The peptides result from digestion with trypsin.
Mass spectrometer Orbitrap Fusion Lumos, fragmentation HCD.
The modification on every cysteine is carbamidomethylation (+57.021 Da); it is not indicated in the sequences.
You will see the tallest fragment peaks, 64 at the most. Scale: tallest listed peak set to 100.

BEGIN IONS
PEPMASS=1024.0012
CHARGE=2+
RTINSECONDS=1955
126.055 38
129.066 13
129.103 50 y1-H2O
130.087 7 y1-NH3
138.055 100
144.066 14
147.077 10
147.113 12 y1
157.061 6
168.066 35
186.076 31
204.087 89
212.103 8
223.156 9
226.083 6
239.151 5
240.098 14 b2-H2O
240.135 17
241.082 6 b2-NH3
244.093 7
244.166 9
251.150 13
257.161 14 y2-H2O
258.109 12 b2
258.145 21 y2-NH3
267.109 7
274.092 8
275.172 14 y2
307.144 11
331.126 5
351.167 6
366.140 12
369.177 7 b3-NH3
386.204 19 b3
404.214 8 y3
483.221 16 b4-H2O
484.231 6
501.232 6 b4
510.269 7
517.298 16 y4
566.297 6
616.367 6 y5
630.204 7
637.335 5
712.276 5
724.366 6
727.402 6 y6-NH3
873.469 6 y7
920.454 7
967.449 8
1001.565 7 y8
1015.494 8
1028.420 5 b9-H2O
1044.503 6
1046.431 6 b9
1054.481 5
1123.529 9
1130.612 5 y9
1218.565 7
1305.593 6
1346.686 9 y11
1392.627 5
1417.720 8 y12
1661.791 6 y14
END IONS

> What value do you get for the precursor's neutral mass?
With 1.00728 as the proton mass, (m/z − 1.00728) × 2 = 2045.988 Da.

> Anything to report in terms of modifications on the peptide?
No, there is none to report.

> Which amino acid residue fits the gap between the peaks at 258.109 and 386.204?
Observed difference: 128.095. Matching residue: lysine (K). Residue mass: 128.095.

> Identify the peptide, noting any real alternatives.
1. EQKDEASEEKEQVLEQK: 99%

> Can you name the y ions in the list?
y1, y2, y3, y4, y5, y7, y8, y9, y11, y12 and y14.